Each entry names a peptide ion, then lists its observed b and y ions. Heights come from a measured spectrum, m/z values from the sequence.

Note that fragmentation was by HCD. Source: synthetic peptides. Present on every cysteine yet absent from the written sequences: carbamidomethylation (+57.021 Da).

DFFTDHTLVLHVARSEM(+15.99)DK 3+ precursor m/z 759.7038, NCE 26
147.113|15.4 [y1]
263.103|47.2 [b2]
410.171|15.4 [b3]
511.219|7.7 [b4]
544.761|11.0 [y9++]
650.838|12.1 [y11++]
757.903|35.2 [y13++]
826.433|40.7 [y14++]
826.931|34.1 [b14++]
883.946|47.2 [y15++]
934.470|100.0 [y16++]
934.968|71.4 [b16++]
1008.004|57.1 [y17++]
1008.486|71.4 [b17++]
1065.999|12.1 [b18++]

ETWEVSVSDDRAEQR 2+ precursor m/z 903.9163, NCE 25
175.119|23.0 [y1]
303.178|100.0 [y2]
417.177|10.0 [b3]
503.257|18.0 [y4]
546.219|17.0 [b4]
581.776|10.0 [y10++]
631.310|54.0 [y11++]
645.288|30.0 [b5]
659.358|94.0 [y5]
732.320|8.0 [b6]
774.385|73.0 [y6]
788.871|23.0 [y13++]
839.395|71.0 [y14++]
1033.447|16.0 [b9]
1148.474|20.0 [b10]
1504.655|78.0 [b13]
1632.714|9.0 [b14]

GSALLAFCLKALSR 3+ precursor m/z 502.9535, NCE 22
145.061|4.0 [b2]
216.098|10.0 [b3]
329.182|12.0 [b4]
424.245|5.0 [y7++]
442.266|6.0 [b5]
446.272|3.0 [y4]
497.779|22.0 [y8++]
513.303|2.0 [b6]
533.297|68.0 [y9++]
589.839|100.0 [y10++]
646.381|33.0 [y11++]
681.900|17.0 [y12++]

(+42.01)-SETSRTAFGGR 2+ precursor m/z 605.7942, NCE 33
130.050|26.0 [b1]
175.119|46.0 [y1]
232.140|5.0 [y2]
259.092|10.0 [b2]
289.162|29.0 [y3]
360.140|16.0 [b3]
382.712|7.0 [y7++]
426.228|14.0 [y8++]
436.230|31.0 [y4]
476.752|100.0 [y9++]
490.228|3.0 [b9++]
507.267|36.0 [y5]
541.273|10.0 [y10++]
603.273|20.0 [b5]
608.315|84.0 [y6]
704.321|9.0 [b6]
775.358|26.0 [b7]
922.427|31.0 [b8]
979.448|17.0 [b9]
1036.469|30.0 [b10]

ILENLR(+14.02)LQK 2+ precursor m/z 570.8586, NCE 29
147.113|13.0 [y1]
227.175|40.0 [b2]
275.171|2.0 [y2]
356.218|3.0 [b3]
388.255|6.0 [y3]
393.253|2.0 [y6++]
457.775|30.0 [y7++]
514.317|67.0 [y8++]
558.372|7.0 [y4]
671.456|7.0 [y5]
753.462|2.0 [b6]
785.499|30.0 [y6]
914.542|100.0 [y7]
994.604|16.0 [b8]
1027.626|17.0 [y8]

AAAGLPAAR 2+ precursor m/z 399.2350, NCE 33
143.081|32.0 [b2]
175.119|12.0 [y1]
207.627|13.0 [y4++]
214.119|4.0 [b3]
246.156|2.0 [y2]
264.169|1.0 [y5++]
271.140|10.0 [b4]
317.193|4.0 [y3]
414.246|100.0 [y4]
527.330|7.0 [y5]
584.352|38.0 [y6]
655.389|48.0 [y7]
726.426|3.0 [y8]

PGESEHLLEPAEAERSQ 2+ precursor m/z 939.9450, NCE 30
147.076|4.0 [y1]
155.081|2.0 [b2]
284.124|8.0 [b3]
371.156|5.0 [b4]
390.210|9.0 [y3]
500.199|13.0 [b5]
519.252|2.0 [y4]
590.289|14.0 [y5]
637.258|32.0 [b6]
690.349|11.0 [y12++]
719.332|3.0 [y6]
750.342|38.0 [b7]
790.369|3.0 [y7]
798.387|6.0 [y14++]
823.394|5.0 [b15++]
862.908|3.0 [y15++]
863.426|30.0 [b8]
866.910|5.0 [b16++]
887.422|100.0 [y8]
891.419|10.0 [y16++]
992.468|44.0 [b9]
1016.464|40.0 [y9]
1129.548|50.0 [y10]
1160.558|3.0 [b11]
1242.632|31.0 [y11]
1289.601|3.0 [b12]
1379.691|15.0 [y12]
1595.766|2.0 [y14]

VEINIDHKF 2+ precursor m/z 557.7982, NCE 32
166.086|4.0 [y1]
229.118|100.0 [b2]
294.181|15.0 [y2]
342.202|6.0 [b3]
387.201|5.0 [y6++]
431.240|34.0 [y3]
443.743|23.0 [y7++]
456.245|10.0 [b4]
475.259|1.0 [b8++]
508.264|11.0 [y8++]
546.267|20.0 [y4]
569.329|1.0 [b5]
659.351|16.0 [y5]
773.394|54.0 [y6]
821.415|2.0 [b7]
886.478|63.0 [y7]
1015.521|22.0 [y8]

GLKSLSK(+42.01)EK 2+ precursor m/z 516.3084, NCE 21
147.113|9.0 [y1]
171.113|6.0 [b2]
276.155|4.0 [y2]
299.208|12.0 [b3]
386.240|9.0 [b4]
431.256|100.0 [y7++]
446.261|4.0 [y3]
487.798|6.0 [y8++]
533.293|23.0 [y4]
586.356|4.0 [b6]
646.377|19.0 [y5]
733.409|92.0 [y6]
756.461|4.0 [b7]
861.504|16.0 [y7]
885.504|10.0 [b8]

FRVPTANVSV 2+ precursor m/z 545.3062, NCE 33
118.086|12.0 [y1]
205.118|46.0 [y2]
304.177|6.0 [b2]
336.695|2.0 [b6++]
393.716|17.0 [b7++]
403.245|6.0 [b3]
443.251|8.0 [b8++]
486.767|3.0 [b9++]
601.346|10.0 [b5]
672.383|21.0 [b6]
687.367|1.0 [y7]
786.436|100.0 [y8]
885.494|25.0 [b8]
972.526|6.0 [b9]

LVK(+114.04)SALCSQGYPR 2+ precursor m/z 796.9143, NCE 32
175.119|4.0 [y1]
213.160|6.0 [b2]
272.172|23.0 [y2]
435.235|4.0 [y3]
455.298|22.0 [b3]
492.257|13.0 [y4]
613.367|4.0 [b5]
620.315|5.0 [y5]
690.838|19.0 [y11++]
707.347|19.0 [y6]
726.451|2.0 [b6]
740.372|4.0 [y12++]
867.378|41.0 [y7]
980.462|34.0 [y8]
1051.499|43.0 [y9]
1138.531|100.0 [y10]
1380.669|21.0 [y11]

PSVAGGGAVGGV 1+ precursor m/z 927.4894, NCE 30
175.108|2.0 [y2]
185.092|16.0 [b2]
232.129|7.0 [y3]
284.160|34.0 [b3]
331.198|17.0 [y4]
355.198|33.0 [b4]
402.235|4.0 [y5]
412.219|7.0 [b5]
459.256|4.0 [y6]
469.241|8.0 [b6]
516.278|6.0 [y7]
526.262|14.0 [b7]
573.299|25.0 [y8]
597.299|100.0 [b8]
644.336|26.0 [y9]
696.367|87.0 [b9]
743.405|4.0 [y10]
753.389|15.0 [b10]
810.410|8.0 [b11]

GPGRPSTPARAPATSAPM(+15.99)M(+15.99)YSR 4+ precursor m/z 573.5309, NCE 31
155.081|3.0 [b2]
175.119|2.0 [y1]
262.151|3.0 [y2]
327.172|6.0 [b7++]
360.146|2.0 [y5++]
368.204|2.0 [b4]
406.223|2.0 [b13+++]
408.673|97.0 [y6++]
425.214|4.0 [y3]
444.191|5.0 [y7++]
572.250|11.0 [y4]
573.958|11.0 [b18+++]
608.831|10.0 [b13++]
653.337|4.0 [b7]
659.355|13.0 [b14++]
677.324|1.0 [b20+++]
702.871|35.0 [b15++]
713.014|4.0 [y20+++]
719.285|8.0 [y5]
738.389|100.0 [b16++]
750.389|2.0 [b8]
816.338|34.0 [y6]
819.890|7.0 [y15++]
887.375|1.0 [y7]
974.407|1.0 [y8]